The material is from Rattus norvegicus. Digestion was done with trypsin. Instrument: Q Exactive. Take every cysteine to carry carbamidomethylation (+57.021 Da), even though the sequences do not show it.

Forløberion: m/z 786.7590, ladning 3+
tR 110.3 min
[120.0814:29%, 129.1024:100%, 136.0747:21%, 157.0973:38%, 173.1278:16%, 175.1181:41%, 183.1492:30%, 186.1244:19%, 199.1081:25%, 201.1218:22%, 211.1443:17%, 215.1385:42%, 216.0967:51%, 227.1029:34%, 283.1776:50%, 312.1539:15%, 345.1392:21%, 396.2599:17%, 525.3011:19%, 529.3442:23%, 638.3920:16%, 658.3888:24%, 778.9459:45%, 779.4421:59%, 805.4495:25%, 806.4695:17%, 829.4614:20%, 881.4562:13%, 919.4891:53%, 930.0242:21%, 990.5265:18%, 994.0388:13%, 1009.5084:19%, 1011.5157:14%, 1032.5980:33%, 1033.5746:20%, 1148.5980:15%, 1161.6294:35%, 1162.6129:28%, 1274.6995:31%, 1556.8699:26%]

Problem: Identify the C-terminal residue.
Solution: R (arginine).

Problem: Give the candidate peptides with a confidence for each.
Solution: GVSQESLTPGKLEINFEQLLR (confident)

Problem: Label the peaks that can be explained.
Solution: [(120.08, "F immonium"), (129.10, "a2+"), (157.10, "b2+"), (173.13, "int. SL-CO"), (175.12, "y1+"), (186.12, "int. GK"), (199.11, "int. TP"), (201.12, "int. SL"), (215.14, "int. LT"), (216.10, "int. SQ"), (283.18, "int. PGK"), (345.14, "int. SQE"), (396.26, "int. PGKL"), (525.30, "int. PGKLE"), (529.34, "y4+"), (658.39, "y5+"), (778.95, "y13++"), (779.44, "y13++ M+1"), (805.45, "y6+"), (829.46, "y14++"), (919.49, "y7+"), (994.04, "y17++"), (1032.60, "y8+"), (1161.63, "y9+"), (1274.70, "y10+"), (1556.87, "y13+")]

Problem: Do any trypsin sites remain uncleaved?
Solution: 1 skipped, after K11.

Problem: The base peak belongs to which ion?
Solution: m/z 129.1024 represents a2+, namely the first 2 residues (GV), charge 1+, minus CO.

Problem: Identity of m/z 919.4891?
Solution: Identity of m/z 919.4891: y7+ - the last 7 residues (NFEQLLR), charge 1+.

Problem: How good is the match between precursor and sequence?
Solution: The computed m/z is 786.7603; the error is therefore -1.7 ppm.